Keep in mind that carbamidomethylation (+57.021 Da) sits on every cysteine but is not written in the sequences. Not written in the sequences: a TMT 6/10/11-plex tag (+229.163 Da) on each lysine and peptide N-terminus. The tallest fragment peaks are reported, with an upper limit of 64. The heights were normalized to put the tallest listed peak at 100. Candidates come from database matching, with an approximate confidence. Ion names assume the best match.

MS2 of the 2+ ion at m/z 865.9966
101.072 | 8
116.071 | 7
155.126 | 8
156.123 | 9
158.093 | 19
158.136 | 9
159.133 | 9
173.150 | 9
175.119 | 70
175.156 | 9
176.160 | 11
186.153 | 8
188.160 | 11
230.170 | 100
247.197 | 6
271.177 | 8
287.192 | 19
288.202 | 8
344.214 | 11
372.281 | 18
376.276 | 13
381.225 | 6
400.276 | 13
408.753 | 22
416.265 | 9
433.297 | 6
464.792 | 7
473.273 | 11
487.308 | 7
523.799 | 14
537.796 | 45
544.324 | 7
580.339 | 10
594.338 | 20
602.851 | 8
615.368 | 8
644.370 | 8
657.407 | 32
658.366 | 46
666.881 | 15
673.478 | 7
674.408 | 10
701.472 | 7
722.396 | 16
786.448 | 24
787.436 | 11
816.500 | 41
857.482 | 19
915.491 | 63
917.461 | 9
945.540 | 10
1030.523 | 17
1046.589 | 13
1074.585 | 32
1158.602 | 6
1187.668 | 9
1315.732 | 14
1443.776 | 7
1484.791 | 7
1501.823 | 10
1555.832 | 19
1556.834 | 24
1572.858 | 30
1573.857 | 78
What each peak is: 230.17 is whole tag, 175.12 is y1, 915.49 is y7, 658.37 is b7++, 537.80 is b5++, 816.50 is b3, 1074.59 is b5, 657.41 is y5, 786.45 is y6, 594.34 is b6++, 857.48 is precursor-NH3++, 158.09 is y1-NH3, 1030.52 is y8, 722.40 is b8++, 1315.73 is b7, 1046.59 is a5, 344.21 is b1, 945.54 is b4, 416.27 is y3, 1187.67 is b6, 271.18 is y2-NH3, 288.20 is y2, 101.07 is immonium Q, 673.48 is a2, 544.32 is y4, 1443.78 is b8, 701.47 is b2
Ranked matches:
1) NKDEEIQQLR [0.99]
Mods: only the fixed ones | Molecular formula: C68[13C]8H129N19[15N]2O24 | Theoretical neutral mass: 1729.9728 Da | Precursor error: +3.4 ppm | Intensity explained: 58% | Bond coverage: 9 of 9

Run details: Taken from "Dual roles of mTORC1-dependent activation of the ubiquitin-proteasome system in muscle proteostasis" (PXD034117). Sample from Mus musculus. Proteolysis was carried out with trypsin. Instrument: Q Exactive HF.